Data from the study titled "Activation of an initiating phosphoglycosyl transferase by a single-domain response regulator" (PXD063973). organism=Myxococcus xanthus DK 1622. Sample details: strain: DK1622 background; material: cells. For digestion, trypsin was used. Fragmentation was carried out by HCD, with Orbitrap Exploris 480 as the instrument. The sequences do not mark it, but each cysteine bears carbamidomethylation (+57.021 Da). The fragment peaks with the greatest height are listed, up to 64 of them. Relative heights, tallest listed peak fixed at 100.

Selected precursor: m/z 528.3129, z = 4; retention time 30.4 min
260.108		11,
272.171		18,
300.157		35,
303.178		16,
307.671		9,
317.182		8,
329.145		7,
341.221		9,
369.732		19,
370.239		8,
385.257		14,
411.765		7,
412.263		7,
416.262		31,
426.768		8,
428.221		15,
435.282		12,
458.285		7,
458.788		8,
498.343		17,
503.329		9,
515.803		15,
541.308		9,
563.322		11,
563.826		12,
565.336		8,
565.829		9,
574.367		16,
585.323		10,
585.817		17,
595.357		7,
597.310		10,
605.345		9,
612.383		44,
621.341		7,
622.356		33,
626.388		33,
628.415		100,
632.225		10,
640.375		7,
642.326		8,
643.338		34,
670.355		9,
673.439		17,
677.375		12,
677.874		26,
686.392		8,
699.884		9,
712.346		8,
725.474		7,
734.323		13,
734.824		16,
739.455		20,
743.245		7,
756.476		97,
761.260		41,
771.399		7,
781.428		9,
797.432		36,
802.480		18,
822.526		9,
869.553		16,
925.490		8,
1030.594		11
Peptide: LKALAELQNVDLEVASLRK (prob. 0.99)
Modifications: none; Explained intensity: 25%; From protein: Uncharacterized protein (MXAN_5727, Q1D0F8); Measured neutral mass: 2109.222 Da; Residues the ladder does not order: L1-E6, S16-K19
Peak identities:
- 300.157: internal EVA
- 329.145: internal NVD
- 370.239: b7(2+)
- 458.285: y8(2+)
- 458.788: y8(2+) iso1
- 503.329: y4
- 515.803: y9(2+)
- 565.336: y10(2+)
- 574.367: y5
- 622.356: y11(2+)
- 626.388: b6
- 673.439: y6
- 677.375: y12-H2O(2+)
- 677.874: y12-NH3(2+)
- 686.392: y12(2+)
- 802.480: y7
- 1030.594: y9